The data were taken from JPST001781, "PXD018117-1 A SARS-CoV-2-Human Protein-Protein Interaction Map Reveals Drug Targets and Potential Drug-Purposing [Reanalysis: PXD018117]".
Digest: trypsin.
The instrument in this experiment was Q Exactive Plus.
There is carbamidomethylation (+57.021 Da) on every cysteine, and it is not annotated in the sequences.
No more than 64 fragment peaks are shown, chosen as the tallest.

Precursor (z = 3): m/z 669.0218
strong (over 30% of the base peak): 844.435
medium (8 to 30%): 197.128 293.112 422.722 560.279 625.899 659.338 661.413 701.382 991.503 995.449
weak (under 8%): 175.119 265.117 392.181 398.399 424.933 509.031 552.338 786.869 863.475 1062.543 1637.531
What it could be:
#1 YEVPVIIEAFPETLAGEK (90%)
Calculated mass: 2004.0456 Da
Precursor mass error: -1.0 ppm
Explained intensity: 68%
Bond coverage: 6 of 17
Measured neutral mass: 2004.044 Da
Residues the ladder does not order: Y1-E2, P4-I6, I7-E8, P11-K18
Labelled peaks: 844.435 y8 | 422.722 y8^2+ | 701.382 b6 | 293.112 b2 | 991.503 y9 | 197.128 int. VP | 1062.543 y10 | 265.117 a2 | 392.181 b3 | 552.338 int. PVIIE